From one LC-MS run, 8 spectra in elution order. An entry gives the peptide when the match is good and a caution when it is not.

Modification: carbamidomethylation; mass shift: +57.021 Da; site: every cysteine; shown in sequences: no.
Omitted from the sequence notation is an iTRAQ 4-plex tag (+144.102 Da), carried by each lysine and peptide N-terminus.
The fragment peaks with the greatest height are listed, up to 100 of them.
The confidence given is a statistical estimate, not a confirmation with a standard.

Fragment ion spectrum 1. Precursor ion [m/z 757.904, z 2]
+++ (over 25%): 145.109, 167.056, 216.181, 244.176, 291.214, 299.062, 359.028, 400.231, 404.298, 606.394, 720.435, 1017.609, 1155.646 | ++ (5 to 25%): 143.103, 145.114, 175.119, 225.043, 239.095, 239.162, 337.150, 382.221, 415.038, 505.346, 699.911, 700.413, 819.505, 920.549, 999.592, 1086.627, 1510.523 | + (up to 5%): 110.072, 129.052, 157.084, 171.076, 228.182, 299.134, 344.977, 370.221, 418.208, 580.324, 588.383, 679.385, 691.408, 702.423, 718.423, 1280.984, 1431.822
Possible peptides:
- VSS(ph)PTVNTTLK, 0.95
Interpreted peaks: y_1 = 291.214 | y_2 = 404.298 | y_3 = 505.346 | y_4 = 606.394 | y_5 = 720.435 | y_6 = 819.505 | y_7 = 920.549 | y_8 = 1017.609 | b_1 = 244.176 | y_4-H2O = 588.383 | y_5-H2O = 702.423 | y_8-H2O = 999.592 | y_9-H3PO4 = 1086.627 | b_3-H3PO4 = 400.231 | a_1 = 216.181 | whole tag = 145.109

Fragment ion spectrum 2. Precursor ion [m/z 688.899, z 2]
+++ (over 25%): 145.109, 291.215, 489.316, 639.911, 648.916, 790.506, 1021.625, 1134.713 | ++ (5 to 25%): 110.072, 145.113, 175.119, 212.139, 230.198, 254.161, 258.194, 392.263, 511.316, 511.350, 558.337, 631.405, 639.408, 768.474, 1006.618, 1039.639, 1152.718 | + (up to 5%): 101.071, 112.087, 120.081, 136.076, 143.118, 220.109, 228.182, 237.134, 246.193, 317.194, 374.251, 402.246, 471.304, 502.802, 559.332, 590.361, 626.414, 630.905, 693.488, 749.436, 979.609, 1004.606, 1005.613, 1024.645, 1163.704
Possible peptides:
- IPRPLS(ph)PTK, 0.95
Interpreted peaks: y_1 = 291.215 | y_2 = 392.263 | y_3 = 489.316 | b_1 = 258.194 | b_3 = 511.350 | y_2-H2O = 374.251 | y_3-H2O = 471.304 | y_4-H3PO4 = 558.337 | y_6-H3PO4 = 768.474 | y_8-H3PO4 = 1021.625 | y_8-H3PO4^2 = 511.316 | b_6-H3PO4 = 790.506 | a_1 = 230.198 | p-H3PO4^2 = 639.911 | internal PR = 254.161 | imm R-NH3 = 112.087 | whole tag = 145.109

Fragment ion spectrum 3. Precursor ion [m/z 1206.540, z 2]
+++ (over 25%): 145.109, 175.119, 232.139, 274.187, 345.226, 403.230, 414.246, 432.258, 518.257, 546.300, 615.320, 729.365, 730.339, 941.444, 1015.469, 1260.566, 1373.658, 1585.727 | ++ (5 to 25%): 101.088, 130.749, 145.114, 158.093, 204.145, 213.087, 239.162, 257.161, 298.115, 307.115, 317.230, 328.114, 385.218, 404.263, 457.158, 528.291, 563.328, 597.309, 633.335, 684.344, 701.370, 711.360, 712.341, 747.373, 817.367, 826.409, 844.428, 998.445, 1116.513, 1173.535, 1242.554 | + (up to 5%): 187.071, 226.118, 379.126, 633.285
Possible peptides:
- SLSNS(ph)NPDISGTPTSPDDEVR, 0.98
Interpreted peaks: y_1 = 175.119 | y_2 = 274.187 | y_3 = 403.230 | y_4 = 518.257 | y_5 = 633.285 | y_6 = 730.339 | y_7 = 817.367 | y_9 = 1015.469 | y_10 = 1116.513 | y_11 = 1173.535 | y_12 = 1260.566 | y_13 = 1373.658 | y_15 = 1585.727 | b_1 = 232.139 | b_2 = 345.226 | b_3 = 432.258 | b_4 = 546.300 | y_1-NH3 = 158.093 | y_2-NH3 = 257.161 | y_3-H2O = 385.218 | y_9-NH3 = 998.445 | y_12-H2O = 1242.554 | b_3-H2O = 414.246 | b_4-H2O = 528.291 | b_5-H3PO4 = 615.320 | b_6-H3PO4 = 729.365 | b_7-H3PO4 = 826.409 | b_8-H3PO4 = 941.444 | a_1 = 204.145 | a_2 = 317.230 | a_3 = 404.263 | internal PD = 213.087 | internal PDD = 328.114 | internal PDDE = 457.158 | whole tag = 145.109

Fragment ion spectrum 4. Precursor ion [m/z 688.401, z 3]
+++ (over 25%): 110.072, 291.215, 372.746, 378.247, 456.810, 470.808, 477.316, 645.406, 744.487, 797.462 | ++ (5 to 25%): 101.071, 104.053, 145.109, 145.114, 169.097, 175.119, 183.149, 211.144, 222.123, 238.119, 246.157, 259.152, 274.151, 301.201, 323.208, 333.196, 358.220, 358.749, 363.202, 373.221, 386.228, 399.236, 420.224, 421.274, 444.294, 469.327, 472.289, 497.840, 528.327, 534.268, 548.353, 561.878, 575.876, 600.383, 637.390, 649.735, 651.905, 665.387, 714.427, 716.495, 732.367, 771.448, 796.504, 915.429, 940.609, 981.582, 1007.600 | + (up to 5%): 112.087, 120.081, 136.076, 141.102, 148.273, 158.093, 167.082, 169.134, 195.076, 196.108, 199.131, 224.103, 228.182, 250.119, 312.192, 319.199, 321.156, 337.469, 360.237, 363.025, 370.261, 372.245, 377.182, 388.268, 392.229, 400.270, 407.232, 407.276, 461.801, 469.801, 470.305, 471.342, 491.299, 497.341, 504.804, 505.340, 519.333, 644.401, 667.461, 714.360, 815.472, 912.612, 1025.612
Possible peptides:
- EVVKPVPITS(ph)PAVSK, 0.90
- EVVKPVPIT(ph)SPAVSK, 0.05
These differ only in where the modification sits.
Interpreted peaks under the best match: y_1 = 291.215 | y_2 = 378.247 | y_3 = 477.316 | y_4 = 548.353 | y_5 = 645.406 | y_5^2 = 323.208 | b_1 = 274.151 | b_2 = 373.221 | b_3 = 472.289 | b_4 = 744.487 | b_4^2 = 372.746 | b_5^2 = 421.274 | b_6 = 940.609 | b_6^2 = 470.808 | b_7^2 = 519.333 | b_8^2 = 575.876 | y_2-H2O = 360.237 | y_6-H3PO4 = 714.427 | y_7-H3PO4 = 815.472 | y_9-H3PO4 = 1025.612 | b_6-H2O^2 = 461.801 | a_1 = 246.157 | a_3 = 444.294 | a_4 = 716.495 | a_6 = 912.612 | internal PA-CO = 141.102 | internal PA = 169.097 | internal PI-CO = 183.149 | internal PI = 211.144 | internal PIT = 312.192 | internal VKP = 469.327 | internal VVK = 471.342 | whole tag = 145.109

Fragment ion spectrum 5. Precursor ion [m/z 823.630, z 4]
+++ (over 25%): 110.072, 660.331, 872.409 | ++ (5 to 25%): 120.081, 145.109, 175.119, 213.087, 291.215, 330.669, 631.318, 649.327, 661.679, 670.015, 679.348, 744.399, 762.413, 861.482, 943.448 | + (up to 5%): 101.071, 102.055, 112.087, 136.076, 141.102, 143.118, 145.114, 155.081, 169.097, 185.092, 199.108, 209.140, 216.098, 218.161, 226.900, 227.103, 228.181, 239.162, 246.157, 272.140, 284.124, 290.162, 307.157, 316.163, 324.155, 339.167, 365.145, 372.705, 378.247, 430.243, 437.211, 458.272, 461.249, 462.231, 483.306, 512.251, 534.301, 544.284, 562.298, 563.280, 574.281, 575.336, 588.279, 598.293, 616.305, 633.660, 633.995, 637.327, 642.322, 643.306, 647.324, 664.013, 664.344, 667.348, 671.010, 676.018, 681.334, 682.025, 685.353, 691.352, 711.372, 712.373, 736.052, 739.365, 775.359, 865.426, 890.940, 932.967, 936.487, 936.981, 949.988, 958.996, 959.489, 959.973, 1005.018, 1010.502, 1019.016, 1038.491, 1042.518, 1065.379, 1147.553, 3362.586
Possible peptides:
- TTNTSLVTS(ph)FHKS(ph)MEHVAPDPTGTER, 0.60
- TTNTSLVT(ph)SFHKS(ph)MEHVAPDPTGTER, 0.35
These differ only in where the modification sits.
Interpreted peaks under the best match: y_1 = 175.119 | y_4 = 462.231 | y_5 = 563.280 | y_6 = 660.331 | y_6^2 = 330.669 | y_7 = 775.359 | y_8 = 872.409 | y_9 = 943.448 | y_10 = 1042.518 | b_1 = 246.157 | b_3 = 461.249 | b_4 = 562.298 | b_5 = 649.327 | b_6 = 762.413 | b_7 = 861.482 | y_6-H2O = 642.322 | y_6-NH3 = 643.306 | y_15-H3PO4^2 = 890.940 | b_4-H2O = 544.284 | b_5-H2O = 631.318 | b_6-H2O = 744.399 | a_1 = 218.161 | a_4 = 534.301 | internal AP-CO = 141.102 | internal AP = 169.097 | internal PD-CO = 185.092 | internal PT = 199.108 | internal PD = 213.087 | internal TN = 216.098 | internal APD = 284.124 | imm E = 102.055 | imm H = 110.072 | imm R-NH3 = 112.087 | imm F = 120.081 | whole tag = 145.109

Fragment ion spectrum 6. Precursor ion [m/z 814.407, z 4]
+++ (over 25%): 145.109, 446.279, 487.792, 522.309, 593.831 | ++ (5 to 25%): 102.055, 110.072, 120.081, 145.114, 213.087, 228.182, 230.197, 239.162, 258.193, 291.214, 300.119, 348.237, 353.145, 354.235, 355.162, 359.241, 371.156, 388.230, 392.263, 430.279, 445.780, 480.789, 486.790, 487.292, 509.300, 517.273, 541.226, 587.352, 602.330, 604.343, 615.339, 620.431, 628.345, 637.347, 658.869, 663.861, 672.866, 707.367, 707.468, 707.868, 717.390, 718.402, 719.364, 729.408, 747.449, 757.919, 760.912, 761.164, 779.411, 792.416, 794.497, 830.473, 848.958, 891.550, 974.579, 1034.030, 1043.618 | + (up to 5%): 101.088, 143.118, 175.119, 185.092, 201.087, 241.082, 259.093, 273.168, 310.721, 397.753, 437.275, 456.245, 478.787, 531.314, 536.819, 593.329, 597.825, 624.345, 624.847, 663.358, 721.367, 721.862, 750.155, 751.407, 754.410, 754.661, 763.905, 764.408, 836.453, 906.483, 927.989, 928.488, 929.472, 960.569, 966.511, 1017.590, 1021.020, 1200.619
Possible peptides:
- ITVEKDPDSALGIS(ph)DGETS(ph)PSSKGK, 0.98
Interpreted peaks: y_1 = 291.214 | y_2 = 348.237 | y_3 = 620.431 | y_3^2 = 310.721 | y_4 = 707.468 | y_4^2 = 354.235 | y_5 = 794.497 | y_5^2 = 397.753 | y_6 = 891.550 | y_6^2 = 446.279 | b_1 = 258.193 | b_2 = 359.241 | b_4 = 587.352 | b_5^2 = 430.279 | b_6 = 974.579 | b_6^2 = 487.792 | b_8^2 = 593.831 | b_9^2 = 637.347 | b_10^2 = 672.866 | b_11^2 = 729.408 | b_12^2 = 757.919 | y_6-H2O^2 = 437.275 | y_7-H3PO4 = 960.569 | y_7-H3PO4^2 = 480.789 | y_8-H3PO4^2 = 531.314 | y_10-H3PO4^2 = 624.345 | b_6-H2O^2 = 478.787 | b_9-H2O^2 = 628.345 | b_10-H2O^2 = 663.861 | b_15-H3PO4^2 = 906.483 | a_1 = 230.197 | internal PS = 185.092 | internal DP = 213.087 | internal PDS = 300.119 | internal PDSA = 371.156 | internal KD = 388.230 | internal EKD = 517.273 | imm E = 102.055 | whole tag = 145.109 | y_10-H3PO4^2+i = 624.847

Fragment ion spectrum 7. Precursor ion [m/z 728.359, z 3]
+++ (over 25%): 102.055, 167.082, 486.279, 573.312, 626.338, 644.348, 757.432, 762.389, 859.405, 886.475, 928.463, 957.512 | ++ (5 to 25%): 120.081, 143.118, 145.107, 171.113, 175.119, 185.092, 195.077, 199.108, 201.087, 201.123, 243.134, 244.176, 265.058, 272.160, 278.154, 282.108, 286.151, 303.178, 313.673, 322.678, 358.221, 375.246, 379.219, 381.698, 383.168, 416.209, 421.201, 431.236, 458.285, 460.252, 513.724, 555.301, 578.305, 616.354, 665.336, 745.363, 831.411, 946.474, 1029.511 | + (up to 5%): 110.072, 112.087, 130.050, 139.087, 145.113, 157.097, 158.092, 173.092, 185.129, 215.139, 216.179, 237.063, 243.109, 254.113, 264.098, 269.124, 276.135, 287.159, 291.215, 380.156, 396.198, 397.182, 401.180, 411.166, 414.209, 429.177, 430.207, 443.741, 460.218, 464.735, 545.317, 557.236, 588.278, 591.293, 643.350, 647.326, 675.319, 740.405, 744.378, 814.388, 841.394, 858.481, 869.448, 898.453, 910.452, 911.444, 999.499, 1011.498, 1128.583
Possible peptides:
- VNQSALEAVTPS(ph)PSFQQR, 0.99
Interpreted peaks: y_1 = 175.119 | y_2 = 303.178 | y_3 = 431.236 | y_4 = 578.305 | y_5 = 665.336 | y_6 = 762.389 | y_6^2 = 381.698 | y_8^2 = 513.724 | b_1 = 244.176 | b_2 = 358.221 | b_3 = 486.279 | b_4 = 573.312 | b_5 = 644.348 | b_6 = 757.432 | b_7 = 886.475 | b_8 = 957.512 | y_1-NH3 = 158.092 | y_2-NH3 = 286.151 | y_3-NH3 = 414.209 | y_5-H2O = 647.326 | y_6-H2O = 744.378 | y_6-NH3 = 745.363 | y_7-H3PO4 = 831.411 | y_7-H3PO4^2 = 416.209 | y_8-H3PO4 = 928.463 | y_8-H3PO4^2 = 464.735 | y_9-H3PO4 = 1029.511 | y_10-H3PO4 = 1128.583 | b_4-H2O = 555.301 | b_5-H2O = 626.338 | b_6-NH3 = 740.405 | b_7-NH3 = 869.448 | a_3 = 458.285 | a_4 = 545.317 | a_5 = 616.354 | a_7 = 858.481 | internal AV-CO = 143.118 | internal PS-CO = 157.097 | internal PS-H2O = 167.082 | internal AV = 171.113 | internal EA-CO = 173.092 | internal PS = 185.092 | internal AL = 185.129 | internal TP = 199.108 | internal EA = 201.087 | internal VT = 201.123 | internal LE-CO = 215.139 | internal PS(ph)-CO = 237.063 | internal NQ = 243.109 | internal LE = 243.134 | internal PS(ph) = 265.058 | internal SAL = 272.160 | internal FQ = 276.135 | internal NQSA = 401.180 | internal PSFQ = 460.218 | internal PSFQQ = 588.278 | imm E = 102.055 | imm R-NH3 = 112.087 | imm F = 120.081

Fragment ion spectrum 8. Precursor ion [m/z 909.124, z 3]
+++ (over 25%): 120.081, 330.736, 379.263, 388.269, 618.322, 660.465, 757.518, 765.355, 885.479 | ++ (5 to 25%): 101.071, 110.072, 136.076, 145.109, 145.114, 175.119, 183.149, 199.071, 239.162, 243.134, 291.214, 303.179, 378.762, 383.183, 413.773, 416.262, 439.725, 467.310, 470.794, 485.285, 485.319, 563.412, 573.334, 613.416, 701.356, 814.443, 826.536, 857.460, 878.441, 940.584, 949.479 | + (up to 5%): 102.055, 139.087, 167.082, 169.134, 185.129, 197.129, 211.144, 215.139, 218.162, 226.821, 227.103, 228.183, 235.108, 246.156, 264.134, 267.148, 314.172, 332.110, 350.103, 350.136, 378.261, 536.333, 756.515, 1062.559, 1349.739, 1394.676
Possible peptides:
- TGLSDM(ox)LALESDFFNS(ph)PPKK, 0.99
Interpreted peaks: y_1 = 291.214 | y_2 = 563.412 | y_3 = 660.465 | y_3^2 = 330.736 | y_4 = 757.518 | y_4^2 = 379.263 | b_1 = 246.156 | b_2 = 303.179 | b_3 = 416.262 | b_5 = 618.322 | b_6 = 765.355 | b_7 = 878.441 | b_8 = 949.479 | b_9 = 1062.559 | y_5-H3PO4 = 826.536 | y_5-H3PO4^2 = 413.773 | y_6-H3PO4 = 940.584 | y_6-H3PO4^2 = 470.794 | y_9-H3PO4 = 1349.739 | b_4-H2O = 485.285 | b_6-CH4SO = 701.356 | b_7-CH4SO = 814.443 | b_8-CH4SO = 885.479 | a_1 = 218.162 | a_3 = 388.269 | internal LA = 185.129 | internal LE-CO = 215.139 | internal LE = 243.134 | internal ALE = 314.172 | internal ESD = 332.110 | internal SDM(ox) = 350.103 | internal SDF = 350.136 | internal PPK = 467.310 | imm E = 102.055 | imm F = 120.081 | whole tag = 145.109

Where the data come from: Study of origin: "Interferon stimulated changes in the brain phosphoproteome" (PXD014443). The sample was obtained from Mus musculus. Experimental condition: material: primary astrocytes; extract: singly phosphorylated peptides; fraction: 2. Digestion enzyme: trypsin. Instrument: Q Exactive.